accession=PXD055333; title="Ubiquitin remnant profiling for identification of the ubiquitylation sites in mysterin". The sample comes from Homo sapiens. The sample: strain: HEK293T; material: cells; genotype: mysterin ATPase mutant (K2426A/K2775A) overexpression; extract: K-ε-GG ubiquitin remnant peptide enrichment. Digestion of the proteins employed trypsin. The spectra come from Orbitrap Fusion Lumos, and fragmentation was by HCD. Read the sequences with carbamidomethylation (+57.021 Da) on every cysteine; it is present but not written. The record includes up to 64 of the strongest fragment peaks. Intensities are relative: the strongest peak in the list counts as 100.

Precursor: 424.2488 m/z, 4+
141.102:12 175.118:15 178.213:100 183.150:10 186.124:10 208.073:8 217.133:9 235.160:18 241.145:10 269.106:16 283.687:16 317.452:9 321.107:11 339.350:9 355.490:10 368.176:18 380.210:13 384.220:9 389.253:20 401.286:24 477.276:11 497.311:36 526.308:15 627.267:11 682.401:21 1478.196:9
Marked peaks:
* 497.311 = b5
* 682.401 = y5
* 389.253 = y2
* 526.308 = y3
* 477.276 = y8++
* 384.220 = b4
Sequence: TGKPLPFGTLGVHK(gg)K
Confidence in the match: fairly confident, 90%
Modifications: a diglycine remnant of ubiquitin on K14 | Elemental formula: C78H128N22O20 | Share of listed intensity explained: 25% | Bonds covered: 6 of 14 | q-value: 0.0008 | Protein's organism: Homo sapiens | Precursor neutral mass: 1692.966 Da | Residues the ladder does not order: T1-P4, P6-F7, G8-L10, G11-V12, K14-K15